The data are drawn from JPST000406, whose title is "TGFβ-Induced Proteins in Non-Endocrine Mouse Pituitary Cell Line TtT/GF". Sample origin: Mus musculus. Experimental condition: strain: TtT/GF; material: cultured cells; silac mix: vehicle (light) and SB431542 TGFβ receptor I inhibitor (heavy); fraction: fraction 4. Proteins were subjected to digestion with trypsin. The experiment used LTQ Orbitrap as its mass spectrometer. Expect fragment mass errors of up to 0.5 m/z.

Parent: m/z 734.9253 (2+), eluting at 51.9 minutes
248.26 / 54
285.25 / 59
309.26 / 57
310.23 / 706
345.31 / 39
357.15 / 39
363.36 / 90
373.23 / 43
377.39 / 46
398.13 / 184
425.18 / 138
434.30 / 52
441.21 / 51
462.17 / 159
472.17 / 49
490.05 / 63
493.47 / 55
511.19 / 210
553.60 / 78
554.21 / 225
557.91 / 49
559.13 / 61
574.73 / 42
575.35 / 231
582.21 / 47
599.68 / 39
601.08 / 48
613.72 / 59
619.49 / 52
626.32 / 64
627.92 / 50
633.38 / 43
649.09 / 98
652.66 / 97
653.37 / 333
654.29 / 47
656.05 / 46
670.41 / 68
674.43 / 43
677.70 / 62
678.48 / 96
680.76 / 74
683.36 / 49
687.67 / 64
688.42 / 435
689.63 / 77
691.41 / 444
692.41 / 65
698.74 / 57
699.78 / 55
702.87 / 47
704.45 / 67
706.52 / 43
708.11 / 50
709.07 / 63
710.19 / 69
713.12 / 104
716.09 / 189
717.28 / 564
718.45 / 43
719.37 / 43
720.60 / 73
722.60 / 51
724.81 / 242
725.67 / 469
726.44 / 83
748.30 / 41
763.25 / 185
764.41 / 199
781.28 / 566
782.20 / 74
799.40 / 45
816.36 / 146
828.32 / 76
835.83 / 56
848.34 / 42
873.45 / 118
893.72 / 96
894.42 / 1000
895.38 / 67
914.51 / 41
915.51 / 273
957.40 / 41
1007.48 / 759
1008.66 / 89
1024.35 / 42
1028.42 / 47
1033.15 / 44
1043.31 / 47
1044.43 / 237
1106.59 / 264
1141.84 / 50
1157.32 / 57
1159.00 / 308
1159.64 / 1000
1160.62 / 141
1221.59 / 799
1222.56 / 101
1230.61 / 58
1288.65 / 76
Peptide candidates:
1. LK[Label:13C(6)]DVLLQVEDER[Label:13C(6)]: almost certain
Calculated mass: 1467.8336 Da; Precursor mass error: +1.7 ppm; Share of listed intensity explained: 60%; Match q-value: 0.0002; Source protein: Myosin-9 (Myh9, Q8VDD5); Taxon: Mus musculus
Peak assignments: 1159.64 is b10, 894.42 is y7, 1221.59 is y10, 1007.48 is y8, 310.23 is y2, 781.28 is y6, 725.67 is prec-H2O++, 688.42 is b6, 653.37 is y5, 915.51 is b8, 1106.59 is y9, 575.35 is b5, 554.21 is y4, 764.41 is y6-NH3, 763.25 is y6-H2O, 462.17 is b4, 816.36 is b7, 1160.62 is b10 M+1, 425.18 is y3, 1222.56 is y10 M+1, 678.48 is y11++, 363.36 is b3, 1008.66 is y8 M+1, 1288.65 is b11, 782.20 is y6 M+1, 670.41 is b6-H2O, 895.38 is y7 M+1, 248.26 is b2, 434.30 is a4, 654.29 is y5 M+1, 799.40 is b7-NH3